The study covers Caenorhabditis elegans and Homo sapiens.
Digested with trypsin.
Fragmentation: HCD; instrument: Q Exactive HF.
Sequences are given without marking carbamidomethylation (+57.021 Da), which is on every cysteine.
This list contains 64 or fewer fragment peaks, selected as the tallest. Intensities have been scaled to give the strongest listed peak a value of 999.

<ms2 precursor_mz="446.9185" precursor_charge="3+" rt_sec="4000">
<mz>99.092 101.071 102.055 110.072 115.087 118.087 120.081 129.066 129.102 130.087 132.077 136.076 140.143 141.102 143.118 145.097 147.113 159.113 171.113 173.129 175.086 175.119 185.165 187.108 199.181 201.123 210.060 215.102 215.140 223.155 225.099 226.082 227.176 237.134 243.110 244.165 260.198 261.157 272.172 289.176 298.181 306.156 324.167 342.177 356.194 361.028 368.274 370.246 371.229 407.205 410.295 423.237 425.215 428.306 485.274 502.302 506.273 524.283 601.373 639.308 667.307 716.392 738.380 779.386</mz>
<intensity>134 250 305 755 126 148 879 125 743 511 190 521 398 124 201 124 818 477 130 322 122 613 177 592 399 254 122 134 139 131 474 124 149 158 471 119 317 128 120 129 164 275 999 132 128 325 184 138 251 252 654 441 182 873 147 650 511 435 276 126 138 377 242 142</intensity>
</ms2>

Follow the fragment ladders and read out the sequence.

The 3+ precursor at m/z 446.9185 corresponds to a neutral mass of 1337.734 Da.

y ions read from the C-terminal end; the starting point is water plus a proton (19.018):
y1 147.113: +128.095 = K
y2 260.198: +113.085 = L/I
y4 502.302: +242.104 = perhaps N + Q (order unknown)
y5 601.373: +99.071 = V
y6 716.392: +115.019 = D
Last y ion to MH+: 622.35 = an unassigned stretch

b series, read from the N-terminus, starting from a proton (1.007):
b2 187.108: +186.101 = perhaps S + V (order unknown)
b3 324.167: +137.059 = H
b4 423.237: +99.070 = V
b5 524.283: +101.046 = T
b7 738.380: +214.097 = perhaps D + V (order unknown)

Across the two ladders, b 524.283 to the complement of y 716.392: 99.07 = V

Combined: {186.101}HVTVDV{242.104}LK. These steps give only the mass of each gap. Mass does not tell L from I, so L stands for either.

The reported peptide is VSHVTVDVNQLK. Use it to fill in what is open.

VS weighs 186.100, for the gap of 186.101.
NQ weighs 242.102, for the gap of 242.104.
Calculated mass 1337.730 Da; observed 1337.734 Da.

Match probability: 99%
Peak assignments: 101.07: imm Q | 110.07: imm H | 129.10: y1-H2O | 130.09: y1-NH3 | 147.11: y1 | 159.11: a2 | 187.11: b2 | 260.20: y2 | 306.16: b3-H2O | 324.17: b3 | 342.18: int. VNQ | 356.19: int. NQL | 370.25: y3-H2O | 371.23: y3-NH3 | 423.24: b4 | 425.22: int. SHVT | 485.27: y4-NH3 | 502.30: y4 | 506.27: b5-H2O | 524.28: b5 | 601.37: y5 | 716.39: y6 | 738.38: b7